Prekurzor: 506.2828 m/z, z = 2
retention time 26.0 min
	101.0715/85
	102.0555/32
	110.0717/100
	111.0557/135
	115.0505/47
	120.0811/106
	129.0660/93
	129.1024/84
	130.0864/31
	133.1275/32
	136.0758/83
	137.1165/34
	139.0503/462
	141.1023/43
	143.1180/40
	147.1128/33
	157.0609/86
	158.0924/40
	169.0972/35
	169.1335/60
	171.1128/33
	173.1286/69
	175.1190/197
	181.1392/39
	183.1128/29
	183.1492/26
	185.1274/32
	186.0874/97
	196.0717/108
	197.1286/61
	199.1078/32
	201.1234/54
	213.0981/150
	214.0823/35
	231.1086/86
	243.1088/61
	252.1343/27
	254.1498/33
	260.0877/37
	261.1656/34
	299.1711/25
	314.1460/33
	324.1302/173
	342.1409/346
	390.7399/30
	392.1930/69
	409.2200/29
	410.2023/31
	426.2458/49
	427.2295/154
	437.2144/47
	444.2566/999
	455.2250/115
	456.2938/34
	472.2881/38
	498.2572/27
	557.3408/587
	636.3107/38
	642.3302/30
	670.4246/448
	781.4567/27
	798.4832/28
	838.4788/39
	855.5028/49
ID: [Acetyl]-GGGQIIPTAR, 99%
Formula: C43H74N14O14; Calculated monoisotopic mass: 1010.5509 Da; Explained intensity: 71%; Precursor neutral mass: 1010.551 Da
Fragment annotation:
m/z 101.0715: imm(Q)
m/z 115.0505: int GG
m/z 129.0660: a2
m/z 139.0503: b2-H2O
m/z 157.0609: b2
m/z 158.0924: y1-NH3
m/z 171.1128: int PT-CO
m/z 175.1190: y1
m/z 186.0874: a3
m/z 196.0717: b3-H2O
m/z 199.1078: int PT
m/z 214.0823: b3
m/z 243.1088: int GGQ
m/z 299.1711: int GQI
m/z 314.1460: a4
m/z 324.1302: b4-H2O
m/z 342.1409: b4
m/z 390.7399: y7-H2O^2
m/z 426.2458: y4-H2O
m/z 427.2295: y4-NH3
m/z 437.2144: b5-H2O
m/z 444.2566: y4
m/z 455.2250: b5
m/z 557.3408: y5
m/z 670.4246: y6
m/z 781.4567: y7-NH3
m/z 798.4832: y7
m/z 838.4788: y8-NH3
m/z 855.5028: y8

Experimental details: This one is from Homo sapiens. The study follows nerve growth factor (NGF)-induced TrkA signaling over time in human neuroblastoma SH-SY5Y cells with tetracycline-inducible TrkA expression. Triple SILAC-labelled cells were stimulated with NGF for different times and analysed at the phosphoproteome, interactome and proteome level, in biological replicates. Each run mixes three time points, one per SILAC label. Sample details: strain: SH-SY5Y; material: cells; genotype: tetracycline-inducible TrkA expression, induced; treatment: NGF, unstimulated control (SILAC mix); method: Q Exactive, triple SILAC labelling; extract: whole proteome, fractionated; silac time points: 0, 24, 48 h; fraction: F4. Cleavage enzyme: trypsin. Fragmentation technique: HCD.